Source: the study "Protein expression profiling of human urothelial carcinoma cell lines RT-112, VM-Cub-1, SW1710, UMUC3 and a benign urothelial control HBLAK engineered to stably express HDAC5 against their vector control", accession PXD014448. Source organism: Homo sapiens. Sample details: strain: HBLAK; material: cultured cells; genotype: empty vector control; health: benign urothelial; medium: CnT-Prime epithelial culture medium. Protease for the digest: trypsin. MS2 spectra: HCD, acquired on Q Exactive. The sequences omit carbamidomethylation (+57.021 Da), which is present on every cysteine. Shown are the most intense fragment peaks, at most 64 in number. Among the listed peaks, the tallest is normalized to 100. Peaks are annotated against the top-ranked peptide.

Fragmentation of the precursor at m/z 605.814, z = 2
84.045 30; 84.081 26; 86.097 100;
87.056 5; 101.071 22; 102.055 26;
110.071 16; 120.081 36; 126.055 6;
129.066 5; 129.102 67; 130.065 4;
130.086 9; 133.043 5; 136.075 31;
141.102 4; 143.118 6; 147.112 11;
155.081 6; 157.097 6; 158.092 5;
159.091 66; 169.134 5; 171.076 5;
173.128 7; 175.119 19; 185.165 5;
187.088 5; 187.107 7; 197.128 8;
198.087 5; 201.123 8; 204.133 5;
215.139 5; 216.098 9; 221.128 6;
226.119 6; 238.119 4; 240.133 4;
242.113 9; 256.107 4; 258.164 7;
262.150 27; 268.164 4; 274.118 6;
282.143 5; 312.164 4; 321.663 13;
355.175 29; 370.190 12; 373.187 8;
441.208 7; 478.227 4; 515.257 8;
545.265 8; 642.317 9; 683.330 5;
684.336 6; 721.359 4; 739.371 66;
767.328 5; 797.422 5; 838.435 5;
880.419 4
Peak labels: 175.12 is y1 +R; 262.15 is y2 +S; 545.27 is y5 +PAD; 642.32 is y6 +P; 321.66 is y6²⁺; 739.37 is y7 +P; 370.19 is y7²⁺; 838.44 is y8 +V; 187.11 is b2 +VS; 373.19 is b3 +W; 158.09 is y1-NH3; 721.36 is y7-H2O; 355.18 is b3-H2O; 478.23 is int PPPAD; 159.09 is Imm-W
Best candidate: VSWVPPPADSR
Match probability: 99%
Lower-ranked matches: none found
Mods: none
Elemental formula: C55H83N15O16
Theoretical neutral mass: 1209.6142 Da
Explained intensity: 32%
Bonds covered: 7 of 10
Protein: Receptor-type tyrosine-protein phosphatase F (PTPRF, P10586)
Location: 625-635